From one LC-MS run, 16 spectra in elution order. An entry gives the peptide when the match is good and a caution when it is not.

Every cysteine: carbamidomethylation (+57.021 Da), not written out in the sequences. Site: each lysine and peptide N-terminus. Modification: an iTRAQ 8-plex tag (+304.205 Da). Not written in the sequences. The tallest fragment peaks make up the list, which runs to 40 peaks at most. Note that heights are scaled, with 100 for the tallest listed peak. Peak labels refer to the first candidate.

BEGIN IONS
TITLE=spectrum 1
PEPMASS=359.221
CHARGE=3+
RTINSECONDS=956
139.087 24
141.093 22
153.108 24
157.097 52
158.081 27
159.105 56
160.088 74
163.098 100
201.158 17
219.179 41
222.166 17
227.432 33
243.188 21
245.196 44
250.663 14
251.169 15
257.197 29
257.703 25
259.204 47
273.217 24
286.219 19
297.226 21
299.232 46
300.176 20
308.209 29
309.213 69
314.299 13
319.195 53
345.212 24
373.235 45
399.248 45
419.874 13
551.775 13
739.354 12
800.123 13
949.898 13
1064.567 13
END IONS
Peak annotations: -
Potential peptides: unassigned

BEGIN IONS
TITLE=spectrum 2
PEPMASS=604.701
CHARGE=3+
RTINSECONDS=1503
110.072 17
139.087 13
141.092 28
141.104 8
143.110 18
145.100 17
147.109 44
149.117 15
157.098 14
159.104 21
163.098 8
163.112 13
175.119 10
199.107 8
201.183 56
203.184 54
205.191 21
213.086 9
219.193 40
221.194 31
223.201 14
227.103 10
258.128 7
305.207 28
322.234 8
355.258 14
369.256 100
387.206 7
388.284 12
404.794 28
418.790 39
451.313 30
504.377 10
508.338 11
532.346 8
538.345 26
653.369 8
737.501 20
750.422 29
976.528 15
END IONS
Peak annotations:
y1 451.313
y2 538.345
y3 653.369
y4 750.422
b1 737.501
b1^2 369.256
b2^2 418.790
tag ion 305.207
Potential peptides:
1. KVPEPDSK: 0.95
Modified residues: only the fixed ones

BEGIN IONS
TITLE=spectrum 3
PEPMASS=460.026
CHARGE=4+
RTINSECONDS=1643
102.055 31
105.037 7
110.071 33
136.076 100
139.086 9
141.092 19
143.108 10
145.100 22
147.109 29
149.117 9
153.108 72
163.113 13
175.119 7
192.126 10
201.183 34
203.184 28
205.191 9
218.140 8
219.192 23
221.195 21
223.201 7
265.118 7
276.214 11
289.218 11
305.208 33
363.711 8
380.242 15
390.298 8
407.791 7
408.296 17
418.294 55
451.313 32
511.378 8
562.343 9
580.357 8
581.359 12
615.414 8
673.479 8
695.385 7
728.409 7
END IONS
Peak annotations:
y1 451.313
y2 580.357
y3 695.385
b1 418.294
b2 581.359
y2-18 562.343
a1 390.298
E immonium 102.055
Y immonium 136.076
tag ion 305.208
Potential peptides:
1. IYEKDEK: 0.90
Modified residues: only the fixed ones

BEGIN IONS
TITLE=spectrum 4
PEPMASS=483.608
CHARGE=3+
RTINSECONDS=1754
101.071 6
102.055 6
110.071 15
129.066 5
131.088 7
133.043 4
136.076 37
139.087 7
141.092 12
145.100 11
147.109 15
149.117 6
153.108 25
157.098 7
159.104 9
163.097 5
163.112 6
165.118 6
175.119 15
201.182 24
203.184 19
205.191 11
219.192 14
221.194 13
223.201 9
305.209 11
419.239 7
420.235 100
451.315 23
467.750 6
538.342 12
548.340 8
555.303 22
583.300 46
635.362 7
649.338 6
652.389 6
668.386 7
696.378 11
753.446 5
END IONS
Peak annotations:
y1 451.315
y2 538.342
y3 652.389
y4 753.446
b1 420.235
b2 583.300
b3 696.378
y3-17 635.362
a2 555.303
a3 668.386
Y immonium 136.076
tag ion 305.209
Potential peptides:
1. DYLTNSK: 0.95
Modified residues: only the fixed ones

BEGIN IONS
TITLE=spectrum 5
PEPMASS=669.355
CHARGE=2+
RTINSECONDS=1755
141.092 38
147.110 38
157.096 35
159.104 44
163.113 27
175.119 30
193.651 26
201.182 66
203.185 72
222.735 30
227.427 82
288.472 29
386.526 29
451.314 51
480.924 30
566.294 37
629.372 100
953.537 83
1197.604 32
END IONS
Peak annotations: -
Potential peptides: not identified

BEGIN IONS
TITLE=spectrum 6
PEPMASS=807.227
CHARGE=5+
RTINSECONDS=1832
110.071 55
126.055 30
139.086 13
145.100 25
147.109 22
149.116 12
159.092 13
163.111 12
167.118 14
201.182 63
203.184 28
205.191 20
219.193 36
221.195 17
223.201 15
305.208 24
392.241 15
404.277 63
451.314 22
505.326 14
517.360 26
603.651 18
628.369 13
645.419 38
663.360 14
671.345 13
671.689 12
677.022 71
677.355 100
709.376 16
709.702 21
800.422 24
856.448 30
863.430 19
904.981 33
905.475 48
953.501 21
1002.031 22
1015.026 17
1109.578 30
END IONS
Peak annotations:
y1 451.314
y5^2 628.369
y9^2 856.448
y10^2 904.981
y10^3 603.651
y11^2 953.501
y12^2 1002.031
b1 404.277
b2 517.360
b3 645.419
b11^2 1015.026
b11^3 677.022
b12^3 709.376
internal-KDD 663.360
internal-HKDD 800.422
H immonium 110.071
W immonium 159.092
tag ion 305.208
b11^3 M+1 677.355
y10^2 M+1 905.475
Potential peptides:
1. VIQWCTHHKDDPPPPEDDENKEK via the M+1 peak: 0.90
Modified residues: only the fixed ones

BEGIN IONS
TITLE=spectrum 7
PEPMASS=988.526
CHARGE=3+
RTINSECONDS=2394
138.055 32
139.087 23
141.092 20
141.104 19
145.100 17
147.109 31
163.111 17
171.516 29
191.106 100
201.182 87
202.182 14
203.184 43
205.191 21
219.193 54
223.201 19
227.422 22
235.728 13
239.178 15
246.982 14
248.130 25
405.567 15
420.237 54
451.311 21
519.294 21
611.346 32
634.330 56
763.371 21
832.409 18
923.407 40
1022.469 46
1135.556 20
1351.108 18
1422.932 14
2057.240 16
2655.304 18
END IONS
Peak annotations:
y1 451.311
y2 611.346
b1 420.237
b3 634.330
b4 763.371
b5 923.407
b6 1022.469
b7 1135.556
Potential peptides:
1. DVDECVLKPSICGTAVCK: 0.90
Modified residues: only the fixed ones

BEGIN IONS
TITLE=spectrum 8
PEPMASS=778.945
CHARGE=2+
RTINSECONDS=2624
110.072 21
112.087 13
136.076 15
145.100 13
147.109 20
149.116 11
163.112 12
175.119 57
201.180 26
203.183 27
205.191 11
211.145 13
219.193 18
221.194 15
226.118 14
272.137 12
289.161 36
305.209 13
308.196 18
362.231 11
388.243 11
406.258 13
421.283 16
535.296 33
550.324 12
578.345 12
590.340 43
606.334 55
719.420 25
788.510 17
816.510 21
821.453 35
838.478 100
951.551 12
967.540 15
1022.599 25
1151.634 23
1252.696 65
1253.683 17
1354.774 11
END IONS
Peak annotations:
y1 175.119
y2 289.161
y7 838.478
y8 951.551
y9 1022.599
y10 1151.634
b1 406.258
b2 535.296
b3 606.334
b4 719.420
y2-17 272.137
y7-17 821.453
a3 578.345
internal-IP 211.145
internal-IPP 308.196
internal-PPLIE 550.324
R-17 immonium 112.087
tag ion 305.209
Potential peptides:
1. TEAIPPLIENR: 0.85
Modified residues: only the fixed ones
Protein: Apolipoprotein B (APOB, A0A452EWI1)

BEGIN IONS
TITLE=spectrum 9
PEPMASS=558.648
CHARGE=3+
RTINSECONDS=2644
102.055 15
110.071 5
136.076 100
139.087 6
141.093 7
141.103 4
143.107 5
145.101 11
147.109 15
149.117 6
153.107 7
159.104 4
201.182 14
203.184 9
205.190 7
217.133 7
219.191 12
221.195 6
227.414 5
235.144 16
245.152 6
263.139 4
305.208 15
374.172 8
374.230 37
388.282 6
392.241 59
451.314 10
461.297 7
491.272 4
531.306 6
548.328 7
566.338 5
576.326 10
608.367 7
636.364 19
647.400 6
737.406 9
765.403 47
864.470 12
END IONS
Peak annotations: -
Potential peptides: no reliable match

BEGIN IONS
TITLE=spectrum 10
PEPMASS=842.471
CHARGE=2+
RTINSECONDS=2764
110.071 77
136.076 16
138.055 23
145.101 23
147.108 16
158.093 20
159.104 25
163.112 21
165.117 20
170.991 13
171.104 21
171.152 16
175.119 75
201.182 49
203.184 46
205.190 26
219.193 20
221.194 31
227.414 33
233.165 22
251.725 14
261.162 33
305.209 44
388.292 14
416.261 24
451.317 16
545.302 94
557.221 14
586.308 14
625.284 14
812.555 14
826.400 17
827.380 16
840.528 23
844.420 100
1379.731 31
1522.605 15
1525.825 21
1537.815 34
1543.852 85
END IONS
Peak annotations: -
Potential peptides: no peptide assigned

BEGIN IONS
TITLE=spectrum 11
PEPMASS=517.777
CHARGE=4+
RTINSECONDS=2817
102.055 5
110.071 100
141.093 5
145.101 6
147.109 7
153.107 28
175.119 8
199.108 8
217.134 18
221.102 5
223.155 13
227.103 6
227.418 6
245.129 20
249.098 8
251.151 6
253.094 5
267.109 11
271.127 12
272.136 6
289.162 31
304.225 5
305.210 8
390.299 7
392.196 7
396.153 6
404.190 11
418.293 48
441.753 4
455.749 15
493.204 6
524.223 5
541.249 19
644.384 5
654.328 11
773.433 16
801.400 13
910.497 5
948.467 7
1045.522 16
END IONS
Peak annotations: -
Potential peptides: unassigned

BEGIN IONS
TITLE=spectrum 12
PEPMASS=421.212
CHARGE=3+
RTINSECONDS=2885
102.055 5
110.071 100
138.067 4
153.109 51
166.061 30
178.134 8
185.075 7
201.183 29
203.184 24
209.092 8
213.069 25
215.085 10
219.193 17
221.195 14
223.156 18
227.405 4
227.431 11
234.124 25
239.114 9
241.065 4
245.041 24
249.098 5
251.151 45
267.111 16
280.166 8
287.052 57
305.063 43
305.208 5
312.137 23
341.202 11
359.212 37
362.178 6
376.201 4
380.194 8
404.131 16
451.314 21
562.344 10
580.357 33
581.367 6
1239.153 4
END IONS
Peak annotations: -
Potential peptides: not identified

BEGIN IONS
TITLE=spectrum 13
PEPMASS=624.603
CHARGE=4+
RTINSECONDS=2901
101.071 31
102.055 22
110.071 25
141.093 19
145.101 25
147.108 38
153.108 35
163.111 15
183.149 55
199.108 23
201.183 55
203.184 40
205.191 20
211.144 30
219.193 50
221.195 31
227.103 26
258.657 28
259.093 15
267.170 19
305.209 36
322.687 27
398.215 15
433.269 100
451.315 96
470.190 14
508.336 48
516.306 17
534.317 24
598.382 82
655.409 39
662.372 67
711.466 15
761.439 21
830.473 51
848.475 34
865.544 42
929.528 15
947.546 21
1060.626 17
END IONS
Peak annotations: -
Potential peptides: no peptide assigned

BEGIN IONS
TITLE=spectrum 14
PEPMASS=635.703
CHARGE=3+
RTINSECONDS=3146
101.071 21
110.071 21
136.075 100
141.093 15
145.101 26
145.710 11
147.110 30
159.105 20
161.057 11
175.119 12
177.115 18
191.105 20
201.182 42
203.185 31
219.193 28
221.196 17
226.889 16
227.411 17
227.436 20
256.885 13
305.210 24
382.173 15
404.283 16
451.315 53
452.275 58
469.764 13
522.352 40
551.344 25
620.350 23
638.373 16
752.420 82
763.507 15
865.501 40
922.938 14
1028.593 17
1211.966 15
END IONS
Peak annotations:
y1 451.315
y2 522.352
b1 452.275
b2 551.344
b3 638.373
b4 752.420
b5 865.501
Q immonium 101.071
Y immonium 136.075
tag ion 305.210
Potential peptides:
1. FVSNLYNQLAK: 0.98
Modified residues: only the fixed ones

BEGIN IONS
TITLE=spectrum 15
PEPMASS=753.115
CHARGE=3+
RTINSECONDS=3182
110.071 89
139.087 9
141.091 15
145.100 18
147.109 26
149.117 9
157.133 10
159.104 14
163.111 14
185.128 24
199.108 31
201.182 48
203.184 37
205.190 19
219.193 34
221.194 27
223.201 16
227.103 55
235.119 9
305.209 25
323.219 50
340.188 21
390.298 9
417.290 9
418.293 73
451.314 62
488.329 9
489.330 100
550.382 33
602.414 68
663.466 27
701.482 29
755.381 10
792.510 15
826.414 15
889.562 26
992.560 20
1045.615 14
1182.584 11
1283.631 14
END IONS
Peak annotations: -
Potential peptides: unidentified

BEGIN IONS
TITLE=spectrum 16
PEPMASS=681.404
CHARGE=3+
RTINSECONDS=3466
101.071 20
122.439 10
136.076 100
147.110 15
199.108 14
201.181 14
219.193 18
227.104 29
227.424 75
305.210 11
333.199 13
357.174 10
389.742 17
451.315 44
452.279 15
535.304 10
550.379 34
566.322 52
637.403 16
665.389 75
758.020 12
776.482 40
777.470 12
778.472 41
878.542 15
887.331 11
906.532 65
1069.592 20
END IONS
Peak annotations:
y1 451.315
b1 452.279
b3 566.322
b4 665.389
b5 778.472
tag ion 305.210
Potential peptides:
1. FGGVIELRMAVNK: 0.90
Modified residues: only the fixed ones
Protein: Ribose-5-phosphate isomerase (RPIA, A0A452EW62)

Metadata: The sample derives from Capra hircus. Protein cleavage by trypsin. Note that the instrument was Q Exactive HF.